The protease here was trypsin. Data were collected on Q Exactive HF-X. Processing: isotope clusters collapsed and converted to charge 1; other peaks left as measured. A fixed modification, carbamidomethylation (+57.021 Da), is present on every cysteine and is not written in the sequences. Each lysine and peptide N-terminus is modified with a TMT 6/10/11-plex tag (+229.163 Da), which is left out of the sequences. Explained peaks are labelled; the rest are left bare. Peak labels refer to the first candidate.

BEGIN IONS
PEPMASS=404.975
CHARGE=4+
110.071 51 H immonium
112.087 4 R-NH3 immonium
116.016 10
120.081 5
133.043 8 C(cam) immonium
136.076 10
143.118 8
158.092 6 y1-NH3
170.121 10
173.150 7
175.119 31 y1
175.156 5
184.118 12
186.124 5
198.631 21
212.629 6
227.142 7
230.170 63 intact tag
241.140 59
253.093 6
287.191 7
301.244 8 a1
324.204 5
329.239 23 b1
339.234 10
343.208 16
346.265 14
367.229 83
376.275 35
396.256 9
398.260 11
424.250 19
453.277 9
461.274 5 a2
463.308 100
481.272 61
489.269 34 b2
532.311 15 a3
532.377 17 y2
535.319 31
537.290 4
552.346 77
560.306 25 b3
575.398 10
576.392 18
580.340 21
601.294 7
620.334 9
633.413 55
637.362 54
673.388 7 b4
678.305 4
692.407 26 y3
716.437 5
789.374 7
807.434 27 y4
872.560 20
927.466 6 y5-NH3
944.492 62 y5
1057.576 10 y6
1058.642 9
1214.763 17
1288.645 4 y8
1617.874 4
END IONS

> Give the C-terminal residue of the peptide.
R, arginine.

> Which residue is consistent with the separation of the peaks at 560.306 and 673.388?
The distance between the peaks is 113.082, which fits the residue mass of leucine or isoleucine (L/I), 113.084.

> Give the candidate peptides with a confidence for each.
1. VCALHDCKR, confident, 99%

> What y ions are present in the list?
y1, y2, y3, y4, y5, y6 and y8.

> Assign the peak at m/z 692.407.
The peak at m/z 692.407 is y3: the last 3 residues (CKR), charge 1+.